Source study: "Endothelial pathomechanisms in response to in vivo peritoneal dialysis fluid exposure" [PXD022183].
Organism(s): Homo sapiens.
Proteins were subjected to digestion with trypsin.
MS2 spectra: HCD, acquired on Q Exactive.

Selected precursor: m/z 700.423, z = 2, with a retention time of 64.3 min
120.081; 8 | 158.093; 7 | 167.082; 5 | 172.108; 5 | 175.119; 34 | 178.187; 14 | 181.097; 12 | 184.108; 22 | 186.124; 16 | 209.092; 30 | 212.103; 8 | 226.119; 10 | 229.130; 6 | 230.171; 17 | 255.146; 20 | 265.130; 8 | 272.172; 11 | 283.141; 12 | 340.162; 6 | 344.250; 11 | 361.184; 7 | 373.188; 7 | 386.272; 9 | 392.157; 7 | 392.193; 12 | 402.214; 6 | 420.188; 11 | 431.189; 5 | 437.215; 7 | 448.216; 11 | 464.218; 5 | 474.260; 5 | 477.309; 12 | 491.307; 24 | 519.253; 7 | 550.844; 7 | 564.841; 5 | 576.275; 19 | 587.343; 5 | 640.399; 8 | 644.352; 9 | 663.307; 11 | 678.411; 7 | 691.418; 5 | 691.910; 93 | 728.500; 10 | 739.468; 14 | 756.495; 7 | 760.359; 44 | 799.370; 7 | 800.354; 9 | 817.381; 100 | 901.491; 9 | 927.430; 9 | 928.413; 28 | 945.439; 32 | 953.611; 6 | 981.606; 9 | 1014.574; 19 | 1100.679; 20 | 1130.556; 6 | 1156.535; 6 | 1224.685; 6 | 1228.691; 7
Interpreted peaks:
mz,ion
175.119,y1
272.172,y2
644.352,y5
901.491,y8
1014.574,y9
386.272,b1
756.495,b5
981.606,b7
491.307,b7++
564.841,b8++
158.093,y1-NH3
255.146,y2-NH3
402.214,y3-NH3
640.399,b4-NH3
739.468,b5-NH3
728.500,a5
953.611,a7
691.418,precursor-H2O++
691.910,precursor-NH3++
373.188,internal PQF
120.081,F immonium
230.171,intact tag
Peptide candidates:
1) [+229.1629]-RLGTVPQFPR [99%]
Chemical formula: C61[13C]4H107N18[15N]O15
Monoisotopic mass: 1398.8299 Da
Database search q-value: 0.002
Taxon: Homo sapiens
Observed mass: 1398.831 Da